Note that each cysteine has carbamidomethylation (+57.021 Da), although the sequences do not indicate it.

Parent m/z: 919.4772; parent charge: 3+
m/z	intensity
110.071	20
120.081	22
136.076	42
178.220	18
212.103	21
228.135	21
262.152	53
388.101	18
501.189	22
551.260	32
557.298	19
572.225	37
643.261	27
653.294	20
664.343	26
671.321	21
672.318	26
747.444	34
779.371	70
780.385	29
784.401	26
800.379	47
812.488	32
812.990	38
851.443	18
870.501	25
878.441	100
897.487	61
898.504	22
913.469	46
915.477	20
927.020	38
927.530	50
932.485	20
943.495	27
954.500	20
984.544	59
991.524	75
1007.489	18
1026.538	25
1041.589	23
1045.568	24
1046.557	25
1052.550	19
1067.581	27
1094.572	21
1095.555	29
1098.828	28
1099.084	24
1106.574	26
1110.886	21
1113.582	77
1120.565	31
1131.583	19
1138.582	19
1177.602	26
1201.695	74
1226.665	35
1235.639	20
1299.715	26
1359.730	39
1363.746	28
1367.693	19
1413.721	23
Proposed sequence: R(+10)NDFQLIGIQDGYLSLLQDSGEVR(+10)
Estimated probability: 99%
Modified residues: a heavy SILAC label on R1 and a heavy SILAC label on R24
Elemental formula: C107[13C]12H190N26[15N]8O40
Calculated monoisotopic mass: 2755.4044 Da
Precursor mass error: +1.9 ppm
Matched intensity: 29%
Bond coverage: 13 of 23
Observed mass: 2755.410 Da
Stretches of unproven order: R1-Q5, Q10-G12, S20-R24
Fragment assignments:
- 1113.582: y10
- 897.487: b7
- 800.379: y7
- 913.469: y8
- 136.076: imm. Y
- 1226.665: y11
- 1095.555: y10-H2O
- 1067.581: b9
- 672.318: y6
- 784.401: b6
- 1026.538: y9
- 1099.084: y20-NH3++
- 120.081: imm. F
- 671.321: b5
- 954.500: b8
- 653.294: b5-H2O
- 557.298: y5
- 1367.693: b12

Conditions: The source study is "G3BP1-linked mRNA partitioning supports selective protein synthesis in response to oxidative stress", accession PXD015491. In terms of species, the sample is from Homo sapiens. Sample conditions: strain: PC-3; material: cells; extract: streptavidin pull-down of APEX-biotinylated proteins; silac mix: light empty-vector APEX control and heavy APEX-G3BP1. The digest was prepared with trypsin. Acquisition details: instrument Orbitrap Fusion Lumos, fragmentation HCD.